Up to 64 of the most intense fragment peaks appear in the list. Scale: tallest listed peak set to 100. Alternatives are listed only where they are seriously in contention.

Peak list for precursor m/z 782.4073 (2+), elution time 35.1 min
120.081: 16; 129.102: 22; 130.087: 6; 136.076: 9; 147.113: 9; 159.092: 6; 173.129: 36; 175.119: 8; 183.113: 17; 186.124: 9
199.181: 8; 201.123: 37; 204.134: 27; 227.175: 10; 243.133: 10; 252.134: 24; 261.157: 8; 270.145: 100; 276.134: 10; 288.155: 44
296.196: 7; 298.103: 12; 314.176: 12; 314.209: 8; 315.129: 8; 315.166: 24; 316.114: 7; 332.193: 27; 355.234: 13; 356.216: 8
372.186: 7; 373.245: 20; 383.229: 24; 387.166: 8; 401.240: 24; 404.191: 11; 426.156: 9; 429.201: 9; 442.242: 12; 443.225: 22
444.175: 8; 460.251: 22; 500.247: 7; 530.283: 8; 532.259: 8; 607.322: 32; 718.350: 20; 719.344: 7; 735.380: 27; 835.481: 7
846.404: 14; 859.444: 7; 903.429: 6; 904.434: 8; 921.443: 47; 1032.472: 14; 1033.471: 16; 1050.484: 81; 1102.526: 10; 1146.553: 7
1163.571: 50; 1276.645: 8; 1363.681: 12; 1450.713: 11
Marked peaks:
147.113  y1 +K
204.134  y2 +G
332.193  y3 +Q
460.251  y4 +Q
607.322  y5 +F
735.380  y6 +Q
921.443  y7 +E(+57.02)
1050.484  y8 +E
1163.571  y9 +L
1276.645  y10 +L
1363.681  y11 +S
1450.713  y12 +S
201.123  b2 +IS
288.155  b3 +S
401.240  b4 +L
129.102  y1-H2O
130.087  y1-NH3
186.124  y2-H2O
315.166  y3-NH3
442.242  y4-H2O
443.225  y4-NH3
718.350  y6-NH3
903.429  y7-H2O
1032.472  y8-H2O
1146.553  y9-NH3
183.113  b2-H2O
270.145  b3-H2O
383.229  b4-H2O
173.129  a2
373.245  a4
199.181  int. LL-CO
227.175  int. LL
243.133  int. LE
276.134  int. QF
296.196  int. SLL-H2O
298.103  int. EE(+57.02)-H2O
314.209  int. SLL
315.129  int. E(+57.02)Q
316.114  int. EE(+57.02)
356.216  int. LLE
404.191  int. QFQ
429.201  int. LEE(+57.02)
444.175  int. EE(+57.02)Q
120.081  immonium F
1033.471  y8-H2O isotope
Proposed peptides:
- ISSLLEE(+57.02)QFQQGK [0.90]
PTMs: carbamidomethylation on E7
Chemical formula: C68H110N18O24
Monoisotopic mass: 1562.7940 Da
Precursor error: +3.8 ppm
Bond coverage: 12 of 12
Protein match: Small ribosomal subunit protein eS8 (RPS8, P62241)
Position in protein: 158-170
Protein's organism: Homo sapiens

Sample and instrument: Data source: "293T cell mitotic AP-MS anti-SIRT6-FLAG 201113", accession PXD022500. Sample: Homo sapiens. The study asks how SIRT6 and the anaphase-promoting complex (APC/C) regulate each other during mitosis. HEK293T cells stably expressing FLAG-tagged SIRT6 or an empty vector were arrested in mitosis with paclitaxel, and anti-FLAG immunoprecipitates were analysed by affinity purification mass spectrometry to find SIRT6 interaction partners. Recorded for this sample: strain: HEK293T; material: cells; treatment: paclitaxel (mitotic arrest); time: mitosis; medium: DMEM with 10% fetal bovine serum; extract: anti-FLAG immunoprecipitation, in-gel digest. Enzyme used for proteolysis: trypsin. Mass spectrometer: Q Exactive HF. Fragmentation method: HCD.